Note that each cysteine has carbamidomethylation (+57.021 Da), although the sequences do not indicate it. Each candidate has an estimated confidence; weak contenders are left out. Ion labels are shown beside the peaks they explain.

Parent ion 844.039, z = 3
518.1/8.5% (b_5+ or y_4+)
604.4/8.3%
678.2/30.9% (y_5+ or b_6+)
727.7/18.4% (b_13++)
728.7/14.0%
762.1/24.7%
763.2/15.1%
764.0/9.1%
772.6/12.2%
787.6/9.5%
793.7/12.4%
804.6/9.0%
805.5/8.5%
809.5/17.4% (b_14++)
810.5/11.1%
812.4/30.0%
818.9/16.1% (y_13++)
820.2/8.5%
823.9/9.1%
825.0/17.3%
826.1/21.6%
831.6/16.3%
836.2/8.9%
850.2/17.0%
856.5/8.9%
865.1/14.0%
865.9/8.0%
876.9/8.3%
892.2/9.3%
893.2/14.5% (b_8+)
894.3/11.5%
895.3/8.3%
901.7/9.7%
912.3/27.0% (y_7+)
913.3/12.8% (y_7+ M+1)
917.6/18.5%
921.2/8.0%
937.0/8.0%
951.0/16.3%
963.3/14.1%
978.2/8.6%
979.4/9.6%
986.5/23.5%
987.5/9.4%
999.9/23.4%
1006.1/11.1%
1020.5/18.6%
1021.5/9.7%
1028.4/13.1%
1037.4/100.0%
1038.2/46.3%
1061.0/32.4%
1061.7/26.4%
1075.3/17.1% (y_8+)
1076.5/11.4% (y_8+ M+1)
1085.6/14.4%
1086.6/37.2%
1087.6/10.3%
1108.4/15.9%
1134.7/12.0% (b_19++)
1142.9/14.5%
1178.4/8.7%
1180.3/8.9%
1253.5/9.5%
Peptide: SLDDSCSQLTSFLYSFCQQSR at M+1
ID confidence: 80%
Lower-ranked matches: another sequence or form (20%)

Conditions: The digest was prepared with trypsin. Spectra were acquired by CID fragmentation. MS2 resolution: low (0.5 m/z tolerance).